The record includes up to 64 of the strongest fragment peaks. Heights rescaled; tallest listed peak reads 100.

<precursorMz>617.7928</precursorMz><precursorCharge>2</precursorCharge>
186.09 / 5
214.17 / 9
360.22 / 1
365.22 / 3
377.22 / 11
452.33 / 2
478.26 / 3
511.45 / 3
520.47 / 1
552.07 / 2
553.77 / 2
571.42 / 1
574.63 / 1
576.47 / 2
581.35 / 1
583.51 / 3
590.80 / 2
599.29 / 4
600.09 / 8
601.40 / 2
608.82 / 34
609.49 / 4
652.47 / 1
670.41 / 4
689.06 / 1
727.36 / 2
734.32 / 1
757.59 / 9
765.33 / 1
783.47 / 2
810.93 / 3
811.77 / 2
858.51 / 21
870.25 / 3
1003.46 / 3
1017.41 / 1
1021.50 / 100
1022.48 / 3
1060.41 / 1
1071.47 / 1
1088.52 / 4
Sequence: NVYTSSMSFAK (almost certain, 99%)
Mods: none
Formula: C54H83N13O18S
Share of listed intensity explained: 82%
From protein: Ig-like domain (Group 3) (SAMN02745229_03264, A0A1M6C3D4)
Location: 996-1006
Taxon: Butyrivibrio fibrisolvens
Measured neutral mass: 1233.571 Da
Order taken from the database: N1-V2, F9-A10
Fragment matches: 186.09 a2 | 214.17 b2 | 360.22 b3-NH3 | 365.22 y3 | 377.22 b3 | 452.33 y4 | 478.26 b4 | 511.45 y9++ | 583.51 y5 | 608.82 parent-H2O++ | 670.41 y6 | 757.59 y7 | 765.33 b7-H2O | 858.51 y8 | 1003.46 y9-H2O | 1021.50 y9 | 1022.48 y9 13C | 1088.52 b10

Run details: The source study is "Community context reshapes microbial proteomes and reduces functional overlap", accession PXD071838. Cleavage enzyme: trypsin. Fragmentation was carried out by CID. MS2 resolution: low (0.5 m/z tolerance).